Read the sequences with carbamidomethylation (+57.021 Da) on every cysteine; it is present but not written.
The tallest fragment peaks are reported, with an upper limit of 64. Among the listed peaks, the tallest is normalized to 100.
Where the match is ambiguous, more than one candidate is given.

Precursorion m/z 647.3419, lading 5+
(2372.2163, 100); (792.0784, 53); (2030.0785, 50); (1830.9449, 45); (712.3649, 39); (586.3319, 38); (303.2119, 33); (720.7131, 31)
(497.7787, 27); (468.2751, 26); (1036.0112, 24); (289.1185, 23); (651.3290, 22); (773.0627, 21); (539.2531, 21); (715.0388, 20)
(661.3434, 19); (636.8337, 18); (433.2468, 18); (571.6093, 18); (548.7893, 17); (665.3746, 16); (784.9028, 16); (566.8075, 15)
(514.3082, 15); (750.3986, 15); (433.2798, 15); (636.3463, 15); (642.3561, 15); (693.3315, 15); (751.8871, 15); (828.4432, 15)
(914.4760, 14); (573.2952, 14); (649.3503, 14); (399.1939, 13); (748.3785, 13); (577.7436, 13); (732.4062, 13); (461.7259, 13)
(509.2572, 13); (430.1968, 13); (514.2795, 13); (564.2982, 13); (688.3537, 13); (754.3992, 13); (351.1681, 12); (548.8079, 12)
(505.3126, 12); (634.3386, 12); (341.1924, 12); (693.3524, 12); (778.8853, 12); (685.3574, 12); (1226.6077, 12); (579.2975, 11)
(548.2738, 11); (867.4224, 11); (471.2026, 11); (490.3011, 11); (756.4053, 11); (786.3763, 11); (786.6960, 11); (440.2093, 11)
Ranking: {"VFTLAESLGGVESLANHPALMTHASIPADKR": "90%"}
Theoretical neutral mass: 3231.6710 Da; Bond coverage: 9 of 30; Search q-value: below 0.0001; Residues whose order the peaks leave open: V1-E6, G9-E12, S13-H17, P18-L20, M21-T22, H23-I26, P27-D29, K30-R31
Annotated peaks:
y2 303.2119
y9^2 497.7787
b5-H2O 514.3082
y5 586.3319
b6 661.3434
b7 748.3785
y14^2 754.3992
y11 1226.6077
y19 2030.0785
y23 2372.2163

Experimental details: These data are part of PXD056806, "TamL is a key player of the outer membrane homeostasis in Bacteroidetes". The sample under study is from Flavobacterium johnsoniae. Experimental condition: medium: CYE medium. Digest: trypsin. Instrument of acquisition: timsTOF Pro.